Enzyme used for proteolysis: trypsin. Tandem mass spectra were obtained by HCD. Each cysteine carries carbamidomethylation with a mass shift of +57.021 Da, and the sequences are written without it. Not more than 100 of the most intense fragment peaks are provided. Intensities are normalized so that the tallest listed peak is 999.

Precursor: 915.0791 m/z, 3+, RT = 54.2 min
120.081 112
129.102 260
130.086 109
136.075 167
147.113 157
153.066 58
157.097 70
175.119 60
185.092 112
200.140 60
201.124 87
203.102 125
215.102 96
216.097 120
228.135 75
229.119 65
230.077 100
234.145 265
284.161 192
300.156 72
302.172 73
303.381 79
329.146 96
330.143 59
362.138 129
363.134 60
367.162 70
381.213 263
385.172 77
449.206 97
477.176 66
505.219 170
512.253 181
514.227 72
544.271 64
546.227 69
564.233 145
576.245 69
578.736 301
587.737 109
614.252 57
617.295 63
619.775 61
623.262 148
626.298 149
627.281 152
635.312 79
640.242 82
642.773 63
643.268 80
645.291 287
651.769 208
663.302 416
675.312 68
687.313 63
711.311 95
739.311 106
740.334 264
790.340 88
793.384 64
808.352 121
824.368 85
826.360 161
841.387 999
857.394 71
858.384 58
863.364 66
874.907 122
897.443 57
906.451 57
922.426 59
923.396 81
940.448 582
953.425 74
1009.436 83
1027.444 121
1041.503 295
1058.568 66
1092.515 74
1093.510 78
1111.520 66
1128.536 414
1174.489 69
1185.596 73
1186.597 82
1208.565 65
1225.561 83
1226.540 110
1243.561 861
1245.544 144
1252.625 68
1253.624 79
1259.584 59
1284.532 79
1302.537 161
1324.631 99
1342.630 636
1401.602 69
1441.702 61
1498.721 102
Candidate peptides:
- TTVM[Oxidation]DVYNSM[Oxidation]AGVVDSTVTNNMFSK (99%)
PTMs: oxidation on M4 and oxidation on M10; Molecular formula: C114H183N29O43S3; Theoretical neutral mass: 2742.2187 Da; Mass error: -1.2 ppm; Intensity explained: 67%; Order not shown by the fragments: N8-S9, M10-A11
Ion assignments: {"y1": 147.113, "y2": 234.145, "y3": 381.213, "y4": 512.253, "y5": 626.298, "y6": 740.334, "y7": 841.387, "y8": 940.448, "y9": 1041.503, "y10": 1128.536, "y11": 1243.561, "y12": 1342.630, "y13": 1441.702, "y14": 1498.721, "b2": 203.102, "b3": 302.172, "b4": 449.206, "b5": 564.233, "b6": 663.302, "b7": 826.360, "b9": 1027.444, "b12": 1302.537, "b13": 1401.602, "y1-H2O": 129.102, "y1-NH3": 130.086, "y7-NH3": 824.368, "y11-H2O": 1225.561, "y11-NH3": 1226.540, "y12-H2O": 1324.631, "b2-H2O": 185.092, "b3-H2O": 284.161, "b5-H2O": 546.227, "b6-H2O": 645.291, "b7-H2O": 808.352, "b9-H2O": 1009.436, "b12-H2O": 1284.532, "int(GV)": 157.097, "int(TV)": 201.124, "int(DV)": 215.102, "int(TN)": 216.097, "int(AGV)": 228.135, "int(TNN)": 330.143, "int(VM[Oxidation]D)": 362.138, "int(SM[Oxidation]AG)": 363.134, "Imm-F": 120.081, "Imm-Y": 136.075}